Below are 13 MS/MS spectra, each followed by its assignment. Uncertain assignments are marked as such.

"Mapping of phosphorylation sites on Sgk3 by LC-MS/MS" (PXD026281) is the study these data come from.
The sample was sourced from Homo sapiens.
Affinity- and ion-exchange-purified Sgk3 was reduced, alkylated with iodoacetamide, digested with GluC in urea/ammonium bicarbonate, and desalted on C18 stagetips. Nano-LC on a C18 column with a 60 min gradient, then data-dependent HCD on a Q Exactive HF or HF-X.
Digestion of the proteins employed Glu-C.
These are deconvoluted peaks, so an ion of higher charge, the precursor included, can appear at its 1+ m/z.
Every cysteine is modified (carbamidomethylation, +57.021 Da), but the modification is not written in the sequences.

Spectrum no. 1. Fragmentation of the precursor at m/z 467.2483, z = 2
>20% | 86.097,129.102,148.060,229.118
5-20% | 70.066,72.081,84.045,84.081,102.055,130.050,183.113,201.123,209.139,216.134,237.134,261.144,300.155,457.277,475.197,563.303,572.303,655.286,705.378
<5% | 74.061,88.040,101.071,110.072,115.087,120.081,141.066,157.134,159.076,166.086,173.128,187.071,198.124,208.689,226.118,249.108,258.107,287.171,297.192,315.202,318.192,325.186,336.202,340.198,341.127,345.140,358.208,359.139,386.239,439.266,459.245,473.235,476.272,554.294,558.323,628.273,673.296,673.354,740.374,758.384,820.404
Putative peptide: LDAASKVTE
Probability: 98%
Error: +0.6 ppm
Backbone bonds with an ion: 7 of 8
From protein: Clathrin light chain B (CLTB, P09497)
Residues: 117-125
Stretches of unproven order: K6-V7
Identified fragments: V immonium at 72.081, T immonium at 74.061, E-H2O immonium at 84.045, K-NH3 immonium at 84.081, L/I immonium at 86.097, D immonium at 88.040, E immonium at 102.055, y1-H2O at 130.050, internal AS-H2O at 141.066, y1 at 148.060, internal AS at 159.076, internal DA at 187.071, internal SK-H2O at 198.124, a2 at 201.123, internal SK at 216.134, b2 at 229.118, y2 at 249.108, internal DAA at 258.107, internal ASK at 287.171, internal SKV-H2O at 297.192, b3 at 300.155, internal SKV at 315.202, internal DAAS at 345.140, internal AASK at 358.208, internal ASKV at 386.239, y4-NH3 at 459.245, y4 at 476.272, y5 at 563.303, y7 at 705.378, y8 at 820.404

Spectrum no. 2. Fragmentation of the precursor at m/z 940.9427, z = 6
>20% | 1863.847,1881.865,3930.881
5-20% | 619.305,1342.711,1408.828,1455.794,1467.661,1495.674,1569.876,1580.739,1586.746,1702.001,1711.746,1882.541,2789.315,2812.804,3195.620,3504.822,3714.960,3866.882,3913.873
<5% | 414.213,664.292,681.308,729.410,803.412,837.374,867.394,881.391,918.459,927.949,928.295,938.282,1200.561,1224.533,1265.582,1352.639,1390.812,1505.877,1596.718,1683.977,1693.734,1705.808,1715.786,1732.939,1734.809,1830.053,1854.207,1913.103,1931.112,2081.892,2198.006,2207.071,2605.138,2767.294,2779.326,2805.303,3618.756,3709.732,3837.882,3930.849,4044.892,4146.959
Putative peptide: unassigned

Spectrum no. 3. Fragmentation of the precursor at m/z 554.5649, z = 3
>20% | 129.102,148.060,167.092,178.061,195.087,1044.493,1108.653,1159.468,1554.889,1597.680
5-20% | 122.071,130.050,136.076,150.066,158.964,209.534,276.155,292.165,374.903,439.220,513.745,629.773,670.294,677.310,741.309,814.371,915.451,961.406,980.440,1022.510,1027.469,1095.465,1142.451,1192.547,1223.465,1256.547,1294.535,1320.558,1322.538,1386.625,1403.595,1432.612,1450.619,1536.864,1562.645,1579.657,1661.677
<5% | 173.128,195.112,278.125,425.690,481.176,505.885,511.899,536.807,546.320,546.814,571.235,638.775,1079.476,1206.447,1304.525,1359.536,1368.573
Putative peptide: unidentified

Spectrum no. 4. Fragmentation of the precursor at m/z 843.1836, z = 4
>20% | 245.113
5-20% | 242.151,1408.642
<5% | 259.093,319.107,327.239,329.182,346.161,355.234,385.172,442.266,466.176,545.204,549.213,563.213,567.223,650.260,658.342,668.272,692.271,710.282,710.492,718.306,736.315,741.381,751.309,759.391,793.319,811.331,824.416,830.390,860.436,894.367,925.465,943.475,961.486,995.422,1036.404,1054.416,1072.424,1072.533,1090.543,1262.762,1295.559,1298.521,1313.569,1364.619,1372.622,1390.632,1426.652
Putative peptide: unidentified

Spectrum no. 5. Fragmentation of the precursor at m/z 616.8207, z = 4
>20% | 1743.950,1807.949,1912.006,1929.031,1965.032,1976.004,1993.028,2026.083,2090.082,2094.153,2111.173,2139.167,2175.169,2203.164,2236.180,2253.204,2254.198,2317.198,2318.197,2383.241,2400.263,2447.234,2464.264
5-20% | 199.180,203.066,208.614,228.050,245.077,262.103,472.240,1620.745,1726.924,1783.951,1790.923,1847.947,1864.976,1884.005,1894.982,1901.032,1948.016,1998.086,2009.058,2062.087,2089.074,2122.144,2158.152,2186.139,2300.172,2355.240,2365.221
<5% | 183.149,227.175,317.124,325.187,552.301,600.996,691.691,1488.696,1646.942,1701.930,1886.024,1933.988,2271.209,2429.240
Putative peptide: RQGLSM[Oxidation]RQIRFRFDGQPINE
Probability: 90%
Error: -0.7 ppm
Backbone bonds with an ion: 6 of 19
Stretches of unproven order: R1-D14
Identified fragments: y2-NH3 at 245.077, y2 at 262.103, internal PIN at 325.187, y4 at 472.240, b14-CH4SO at 1743.950, b14-NH3 at 1790.923, b14 at 1807.949, b15-NH3 at 1847.947, b15 at 1864.976, b16-CH4SO at 1929.031, a16 at 1965.032, b16-NH3 at 1976.004, b16 at 1993.028, b17-CH4SO at 2026.083, a17 at 2062.087, b17 at 2090.082, b18-CH4SO at 2139.167, a18 at 2175.169, b18-NH3 at 2186.139, b18 at 2203.164, b19-CH4SO at 2253.204, b19-CH4SO 13C at 2254.198, b19-NH3 at 2300.172, b19 at 2317.198, b19 13C at 2318.197, precursor at 2464.264

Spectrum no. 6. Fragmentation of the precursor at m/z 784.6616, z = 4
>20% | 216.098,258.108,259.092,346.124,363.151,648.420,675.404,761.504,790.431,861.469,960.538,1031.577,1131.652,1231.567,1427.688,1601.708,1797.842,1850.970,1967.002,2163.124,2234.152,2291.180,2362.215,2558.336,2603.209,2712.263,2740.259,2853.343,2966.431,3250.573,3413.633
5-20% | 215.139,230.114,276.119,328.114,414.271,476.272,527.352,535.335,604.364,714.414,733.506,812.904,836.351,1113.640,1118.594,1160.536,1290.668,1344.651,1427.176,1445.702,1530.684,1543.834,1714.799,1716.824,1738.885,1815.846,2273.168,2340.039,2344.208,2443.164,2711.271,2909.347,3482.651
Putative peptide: none found

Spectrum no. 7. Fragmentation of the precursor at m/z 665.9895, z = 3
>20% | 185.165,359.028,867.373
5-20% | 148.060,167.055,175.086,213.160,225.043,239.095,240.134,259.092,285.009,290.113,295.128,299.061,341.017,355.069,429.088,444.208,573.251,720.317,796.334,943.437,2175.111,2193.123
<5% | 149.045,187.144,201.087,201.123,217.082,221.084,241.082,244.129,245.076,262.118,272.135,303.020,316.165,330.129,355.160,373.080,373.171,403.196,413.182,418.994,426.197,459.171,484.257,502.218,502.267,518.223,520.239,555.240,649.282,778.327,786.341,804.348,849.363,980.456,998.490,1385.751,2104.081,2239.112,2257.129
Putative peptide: unidentified

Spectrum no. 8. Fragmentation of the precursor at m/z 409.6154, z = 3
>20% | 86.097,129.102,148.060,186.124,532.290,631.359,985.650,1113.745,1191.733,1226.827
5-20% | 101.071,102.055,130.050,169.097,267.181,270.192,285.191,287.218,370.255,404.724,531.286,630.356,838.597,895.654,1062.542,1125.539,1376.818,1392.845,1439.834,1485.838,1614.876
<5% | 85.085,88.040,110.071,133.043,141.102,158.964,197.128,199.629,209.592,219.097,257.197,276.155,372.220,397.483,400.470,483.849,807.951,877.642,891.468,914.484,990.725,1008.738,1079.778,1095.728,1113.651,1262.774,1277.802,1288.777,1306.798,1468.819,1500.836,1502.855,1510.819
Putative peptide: LKKRLKKLAE
Probability: 90%
Error: +0.8 ppm
Backbone bonds with an ion: 5 of 9
From protein: LIM and senescent cell antigen-like-containing domain protein 1 (LIMS1, P48059)
Residues: 311-320
Stretches of unproven order: K3-K7
Identified fragments: L/I immonium at 86.097, E immonium at 102.055, y1-H2O at 130.050, y1 at 148.060, y2 at 219.097, b7-H2O at 877.642, b7 at 895.654, y8 at 985.650, b8-H2O at 990.725, b8 at 1008.738, b9 at 1079.778, y9-H2O at 1095.728, y9 at 1113.745, precursor at 1226.827

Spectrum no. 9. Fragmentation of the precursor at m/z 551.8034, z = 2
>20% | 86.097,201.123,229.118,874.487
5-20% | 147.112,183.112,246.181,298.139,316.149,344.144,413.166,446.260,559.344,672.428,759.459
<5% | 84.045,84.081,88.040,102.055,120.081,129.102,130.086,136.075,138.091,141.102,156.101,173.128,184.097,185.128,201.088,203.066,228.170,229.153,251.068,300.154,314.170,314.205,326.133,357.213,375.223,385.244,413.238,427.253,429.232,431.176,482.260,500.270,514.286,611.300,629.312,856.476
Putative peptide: IDDSIGKILE
Probability: 90%
Also possible: DLDSIIAEVK [5%]
More than one peptide fits the precursor and some of the fragments.
Error: +0.4 ppm
Backbone bonds with an ion: 4 of 9
From protein: N-acetylgalactosamine-6-sulfatase (GALNS, P34059)
Residues: 261-270
Stretches of unproven order: I1-D2, G6-E10
Identified fragments under the best match: E-H2O immonium at 84.045, K-NH3 immonium at 84.081, L/I immonium at 86.097, D immonium at 88.040, E immonium at 102.055, a2 at 201.123, internal DS at 203.066, b2 at 229.118, a3 at 316.149, b3-H2O at 326.133, b3 at 344.144, b4-H2O at 413.166, y8-NH3++ at 429.232, b4 at 431.176, y5 at 559.344, y6 at 672.428, y7 at 759.459, y8-H2O at 856.476, y8 at 874.487

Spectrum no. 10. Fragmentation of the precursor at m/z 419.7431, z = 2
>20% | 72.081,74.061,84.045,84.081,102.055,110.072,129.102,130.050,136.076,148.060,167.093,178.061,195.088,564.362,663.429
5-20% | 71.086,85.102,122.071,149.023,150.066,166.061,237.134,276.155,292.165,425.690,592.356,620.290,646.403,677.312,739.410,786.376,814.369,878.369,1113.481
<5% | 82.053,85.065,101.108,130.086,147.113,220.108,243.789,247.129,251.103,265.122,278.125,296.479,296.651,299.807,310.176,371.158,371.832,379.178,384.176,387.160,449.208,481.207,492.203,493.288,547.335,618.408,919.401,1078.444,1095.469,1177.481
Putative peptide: VHKQVVE
Probability: 85%
Error: +0.9 ppm
Backbone bonds with an ion: 5 of 6
From protein: L-lactate dehydrogenase A chain (LDHA, P00338)
Residues: 230-236
Stretches of unproven order: K3-Q4
Identified fragments: V immonium at 72.081, E-H2O immonium at 84.045, K-NH3 immonium at 84.081, K immonium at 101.108, E immonium at 102.055, H immonium at 110.072, y1-H2O at 130.050, y1 at 148.060, b2 at 237.134, y2 at 247.129, b4 at 493.288, a5 at 564.362, b5 at 592.356, y6 at 739.410

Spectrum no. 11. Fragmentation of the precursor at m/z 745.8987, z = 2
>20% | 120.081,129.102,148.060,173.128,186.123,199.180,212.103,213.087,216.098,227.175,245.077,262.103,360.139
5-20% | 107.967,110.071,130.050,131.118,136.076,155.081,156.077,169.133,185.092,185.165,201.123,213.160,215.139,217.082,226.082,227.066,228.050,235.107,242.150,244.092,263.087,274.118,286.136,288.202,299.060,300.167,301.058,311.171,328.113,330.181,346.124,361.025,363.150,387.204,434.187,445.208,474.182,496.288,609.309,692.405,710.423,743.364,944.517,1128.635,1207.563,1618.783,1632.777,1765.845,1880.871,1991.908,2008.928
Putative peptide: GKNPVTIFSLATNE
Probability: 99%
Error: +3.5 ppm
Backbone bonds with an ion: 9 of 13
From protein: Single-stranded DNA-binding protein, mitochondrial (SSBP1, Q04837)
Residues: 50-63
Stretches of unproven order: G1-K2, P4-V5, T6-I7, F8-S9
Identified fragments: F immonium at 120.081, y1-H2O at 130.050, y1 at 148.060, b2 at 186.123, y2-H2O at 244.092, y2-NH3 at 245.077, y2 at 262.103, b3 at 300.167, internal NPV at 311.171, y3-NH3 at 346.124, y3 at 363.150, y4 at 434.187, b5 at 496.288, b7-H2O at 692.405, b7 at 710.423, b9 at 944.517, b11 at 1128.635

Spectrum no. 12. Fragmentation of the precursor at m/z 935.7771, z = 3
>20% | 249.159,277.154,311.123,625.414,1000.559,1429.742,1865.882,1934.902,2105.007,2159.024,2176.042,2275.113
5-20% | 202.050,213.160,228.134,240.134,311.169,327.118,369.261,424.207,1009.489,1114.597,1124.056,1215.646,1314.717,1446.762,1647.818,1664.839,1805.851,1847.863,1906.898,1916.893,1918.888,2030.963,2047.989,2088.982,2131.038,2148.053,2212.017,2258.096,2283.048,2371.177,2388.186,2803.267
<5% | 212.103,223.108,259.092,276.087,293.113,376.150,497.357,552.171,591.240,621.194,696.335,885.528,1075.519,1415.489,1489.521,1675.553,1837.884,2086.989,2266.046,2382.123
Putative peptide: VIRKQPYDNT[Phospho]VDWWCLGAVLYE
Probability: 85%
Also possible: VIRKQPYDNTVDWWCLGAVLY[Phospho]E [10%]
The peaks do not settle the modification site.
Error: +2.2 ppm
Backbone bonds with an ion: 11 of 21
From protein: Serine/threonine-protein kinase Sgk3 (SGK3, Q96BR1)
Residues: 332-353
Stretches of unproven order: V1-I2, P6-Y7, T10-G17, Y21-E22
Identified fragments under the best match: b2 at 213.160, internal GAV at 228.134, y2-H2O at 293.113, y2 at 311.123, b3 at 369.261, internal PYD at 376.150, y3 at 424.207, b4 at 497.357, b5 at 625.414, b7 at 885.528, b8 at 1000.559, b9 at 1114.597, b17 at 2212.017, b18 at 2283.048, b19 at 2382.123

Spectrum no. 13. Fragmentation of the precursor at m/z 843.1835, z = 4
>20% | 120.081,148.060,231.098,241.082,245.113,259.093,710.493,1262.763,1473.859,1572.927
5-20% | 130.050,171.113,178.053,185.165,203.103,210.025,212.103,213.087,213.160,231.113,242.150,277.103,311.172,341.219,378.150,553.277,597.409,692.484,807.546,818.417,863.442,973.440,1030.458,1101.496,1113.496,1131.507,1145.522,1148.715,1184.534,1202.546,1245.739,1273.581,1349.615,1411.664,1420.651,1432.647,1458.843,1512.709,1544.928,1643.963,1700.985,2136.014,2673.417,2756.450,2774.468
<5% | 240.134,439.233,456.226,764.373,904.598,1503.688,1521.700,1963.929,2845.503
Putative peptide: unidentified